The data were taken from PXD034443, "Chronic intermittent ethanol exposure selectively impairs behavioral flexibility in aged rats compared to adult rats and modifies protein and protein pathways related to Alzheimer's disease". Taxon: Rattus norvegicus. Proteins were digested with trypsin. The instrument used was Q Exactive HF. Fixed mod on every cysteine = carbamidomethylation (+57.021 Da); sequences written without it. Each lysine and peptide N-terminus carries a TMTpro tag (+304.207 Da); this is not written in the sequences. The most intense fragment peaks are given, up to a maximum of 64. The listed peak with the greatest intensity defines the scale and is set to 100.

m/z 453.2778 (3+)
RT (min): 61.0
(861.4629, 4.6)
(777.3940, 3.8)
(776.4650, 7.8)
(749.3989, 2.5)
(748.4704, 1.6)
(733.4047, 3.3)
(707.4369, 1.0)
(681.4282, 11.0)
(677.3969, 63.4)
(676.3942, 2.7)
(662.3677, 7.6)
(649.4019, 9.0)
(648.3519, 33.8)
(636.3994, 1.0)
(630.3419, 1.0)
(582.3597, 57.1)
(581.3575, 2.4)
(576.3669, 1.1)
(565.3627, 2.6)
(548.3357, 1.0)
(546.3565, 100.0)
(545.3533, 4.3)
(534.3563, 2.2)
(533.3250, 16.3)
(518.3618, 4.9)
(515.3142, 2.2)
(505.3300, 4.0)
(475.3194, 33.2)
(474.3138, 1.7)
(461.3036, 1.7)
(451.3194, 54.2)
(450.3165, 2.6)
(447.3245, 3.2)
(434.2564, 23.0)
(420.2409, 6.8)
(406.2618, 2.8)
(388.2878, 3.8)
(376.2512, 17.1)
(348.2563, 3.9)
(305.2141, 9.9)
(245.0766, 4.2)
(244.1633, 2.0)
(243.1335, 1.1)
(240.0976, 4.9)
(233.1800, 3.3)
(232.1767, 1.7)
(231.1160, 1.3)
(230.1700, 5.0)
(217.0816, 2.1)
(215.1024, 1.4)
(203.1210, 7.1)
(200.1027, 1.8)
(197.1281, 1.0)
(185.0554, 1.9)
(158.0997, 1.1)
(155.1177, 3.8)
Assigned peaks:
451.3194,y1
582.3597,y2
681.4282,y3
376.2512,b1
475.3194,b2
546.3565,b3
677.3969,b4
776.4650,b5
348.2563,a1
447.3245,a2
518.3618,a3
649.4019,a4
748.4704,a5
203.1210,internal MV-CO
231.1160,internal MV
305.2141,tag ion
Candidates:
1. AVAMVMK [0.99]
PTMs: only the fixed ones
Molecular formula: C48[13C]14H110N10[15N]4O14S2
Theoretical neutral mass: 1356.8118 Da
Intensity explained: 69%
Protein match: PEX5-related protein (Pex5l, Q925N3)
Position in protein: 17-23
Organism: Rattus norvegicus
Residues whose order the peaks leave open: none